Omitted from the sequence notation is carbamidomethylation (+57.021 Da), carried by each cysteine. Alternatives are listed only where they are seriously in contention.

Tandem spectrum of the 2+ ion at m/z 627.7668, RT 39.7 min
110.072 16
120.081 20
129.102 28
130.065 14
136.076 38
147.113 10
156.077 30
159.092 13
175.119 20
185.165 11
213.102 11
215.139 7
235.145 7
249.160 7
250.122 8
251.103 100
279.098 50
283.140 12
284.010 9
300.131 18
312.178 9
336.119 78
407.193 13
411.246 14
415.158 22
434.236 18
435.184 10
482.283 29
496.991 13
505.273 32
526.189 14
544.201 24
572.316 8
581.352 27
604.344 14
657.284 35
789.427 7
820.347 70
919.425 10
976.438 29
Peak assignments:
m/z 156.077: y_1
m/z 300.131: y_3
m/z 415.158: y_4
m/z 544.201: y_5
m/z 657.284: y_6
m/z 820.347: y_7
m/z 919.425: y_8
m/z 976.438: y_9
m/z 279.098: b_2
m/z 336.119: b_3
m/z 435.184: b_4
m/z 526.189: y_5-H2O
m/z 251.103: a_2
m/z 407.193: a_4
m/z 110.072: imm H
m/z 136.076: imm Y
Assignment: DYGVYLEDSGH, near certain
Share of listed intensity explained: 62%; Bond coverage: 8 of 10; Protein match: Peroxiredoxin-4 (PRDX4, Q13162); Position in protein: 187-197; Protein's organism: Homo sapiens; Order taken from the database: D1-Y2, S9-G10

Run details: This one is from Homo sapiens. The fragmentation method was HCD.